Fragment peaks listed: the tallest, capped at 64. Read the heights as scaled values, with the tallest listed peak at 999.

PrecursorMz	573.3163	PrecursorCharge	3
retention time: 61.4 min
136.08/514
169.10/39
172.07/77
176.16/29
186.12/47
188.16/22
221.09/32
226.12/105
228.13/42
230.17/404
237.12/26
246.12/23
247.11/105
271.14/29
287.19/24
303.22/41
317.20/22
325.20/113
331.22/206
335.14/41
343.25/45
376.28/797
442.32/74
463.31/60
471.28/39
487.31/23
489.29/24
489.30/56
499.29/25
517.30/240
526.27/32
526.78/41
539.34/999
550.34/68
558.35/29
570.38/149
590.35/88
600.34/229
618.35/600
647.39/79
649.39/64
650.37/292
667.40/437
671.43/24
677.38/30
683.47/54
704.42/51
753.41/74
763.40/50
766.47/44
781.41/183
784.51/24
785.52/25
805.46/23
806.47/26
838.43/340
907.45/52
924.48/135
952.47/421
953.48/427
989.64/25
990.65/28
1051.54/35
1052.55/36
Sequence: [TMT6plex]-TWTYGNVQYK[TMT6plex]
Certainty: secure, 99%
PTMs: a TMT 6/10/11-plex tag on the N-terminus and a TMT 6/10/11-plex tag on K10
Elemental formula: C75[13C]8H122N16[15N]2O21
Precursor mass error: +1.7 ppm
Bonds covered: 9 of 9
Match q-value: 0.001
Precursor neutral mass: 1716.927 Da
Order not shown by the fragments: none
Interpreted peaks: 376.28 y1 | 539.34 y2 | 667.40 y3 | 766.47 y4 | 331.22 b1 | 517.30 b2 | 618.35 b3 | 781.41 b4 | 838.43 b5 | 952.47 b6 | 1051.54 b7 | 649.39 y3-H2O | 650.37 y3-NH3 | 499.29 b2-H2O | 600.34 b3-H2O | 763.40 b4-H2O | 303.22 a1 | 489.30 a2 | 590.35 a3 | 753.41 a4 | 924.48 a6 | 172.07 int(GN) | 221.09 int(YG) | 228.13 int(VQ) | 271.14 int(GNV) | 335.14 int(YGN) | 136.08 immonium Y | 230.17 intact tag | 953.48 b6 M+1 | 1052.55 b7 M+1
Another precursor seems to contribute: [TMT6plex]-LVQITQTGPSSK[TMT6plex]/3 at m/z 573.01, with 442.32 b2 | 463.31 y2 | 550.34 y3 | 570.38 b3 | 647.39 y4 | 683.47 b4 | 704.42 y5 | 784.51 b5 | 805.46 y6

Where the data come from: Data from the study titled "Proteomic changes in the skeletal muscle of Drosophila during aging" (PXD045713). Origin (species): Drosophila melanogaster. Experimental condition: run type: fraction series; strain: w1118; material: thorax (skeletal muscle), male; mixed conditions: age 1 week and 8 weeks; fraction: 7. The digesting enzyme was trypsin. Acquisition details: instrument Orbitrap Fusion, fragmentation HCD.